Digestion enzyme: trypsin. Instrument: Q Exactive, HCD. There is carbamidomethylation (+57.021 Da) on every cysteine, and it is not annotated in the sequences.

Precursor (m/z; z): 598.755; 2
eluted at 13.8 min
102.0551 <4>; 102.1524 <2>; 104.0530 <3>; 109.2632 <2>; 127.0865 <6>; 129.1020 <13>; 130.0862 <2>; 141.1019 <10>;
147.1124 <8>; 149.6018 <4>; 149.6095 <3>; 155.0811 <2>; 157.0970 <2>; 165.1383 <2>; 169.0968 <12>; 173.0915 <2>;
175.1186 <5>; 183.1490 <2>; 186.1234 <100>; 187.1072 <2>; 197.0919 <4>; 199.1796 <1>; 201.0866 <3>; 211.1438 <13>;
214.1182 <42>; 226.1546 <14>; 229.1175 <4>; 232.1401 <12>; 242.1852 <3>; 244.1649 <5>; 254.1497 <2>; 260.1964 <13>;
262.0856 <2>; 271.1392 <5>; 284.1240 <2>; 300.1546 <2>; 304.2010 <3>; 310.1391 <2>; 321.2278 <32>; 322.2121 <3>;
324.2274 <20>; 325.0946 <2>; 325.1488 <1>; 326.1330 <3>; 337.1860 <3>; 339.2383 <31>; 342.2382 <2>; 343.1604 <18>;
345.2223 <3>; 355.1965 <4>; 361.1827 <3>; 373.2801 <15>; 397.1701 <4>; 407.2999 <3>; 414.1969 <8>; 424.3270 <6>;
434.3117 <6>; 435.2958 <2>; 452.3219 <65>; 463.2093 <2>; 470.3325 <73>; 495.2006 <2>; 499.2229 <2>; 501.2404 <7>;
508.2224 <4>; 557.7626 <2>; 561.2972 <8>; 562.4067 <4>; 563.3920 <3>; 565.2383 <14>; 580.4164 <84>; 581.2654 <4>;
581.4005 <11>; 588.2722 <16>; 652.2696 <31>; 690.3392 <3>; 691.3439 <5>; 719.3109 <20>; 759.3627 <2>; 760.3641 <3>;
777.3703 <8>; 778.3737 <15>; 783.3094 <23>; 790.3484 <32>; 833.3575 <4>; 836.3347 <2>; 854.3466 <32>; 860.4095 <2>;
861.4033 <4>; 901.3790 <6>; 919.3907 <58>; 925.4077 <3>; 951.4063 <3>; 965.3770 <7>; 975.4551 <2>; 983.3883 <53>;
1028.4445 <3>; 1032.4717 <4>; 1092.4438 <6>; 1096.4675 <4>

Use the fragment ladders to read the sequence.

Precursor m/z 598.755, charge 2+, neutral mass 1195.495 Da.

y series | from C-terminus | start H2O + H+ (19.018):
y1 175.1186: +156.1008 = R
y2 232.1401: +57.0215 = G
y3 361.1827: +129.0426 = E
y4 508.2224: +147.0397 = M(+15.99)
y5 565.2383: +57.0159 = G
y6 652.2696: +87.0313 = S
y7 783.3094: +131.0398 = M
y8 854.3466: +71.0372 = A
y9 983.3883: +129.0417 = E
Step from the last y ion to MH+: 213.11 = tentatively G + R, or N + V, order unknown

The b series goes from the N-terminus, and its starting value is a proton (1.007):
b2 214.1182: +213.1109 = tentatively G + R, or N + V, order unknown
b3 343.1604: +129.0422 = E
b4 414.1969: +71.0365 = A
b ion 965.3770: +551.1801 = an open gap
Last b ion to whole peptide (MH+, less water): 213.12 = tentatively G + R, or N + V, order unknown

Partial sequence: {213.1109}EAMSGM[+15.9949]EGR.

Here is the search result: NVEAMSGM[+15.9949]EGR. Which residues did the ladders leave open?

213.1109 Da is NV, whose residues add up to 213.111.
Whole peptide: calculated 1195.496 Da, measured 1195.495.

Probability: 0.99
Interpreted peaks: Imm-E (102.0551) | Imm-M (104.0530) | y1 (175.1186) | a2 (186.1234) | b2-NH3 (197.0919) | b2 (214.1182) | y2 (232.1401) | int VEA (300.1546) | b3-H2O (325.1488) | b3-NH3 (326.1330) | b3 (343.1604) | y3 (361.1827) | b4-NH3 (397.1701) | b4 (414.1969) | y5-CH4SO (501.2404) | y4 (508.2224) | y5 (565.2383) | y6-CH4SO (588.2722) | y6 (652.2696) | y7-CH4SO (719.3109) | y7 (783.3094) | y8-CH4SO (790.3484) | y8 (854.3466) | y9-CH4SO (919.3907) | b9 (965.3770) | y9 (983.3883)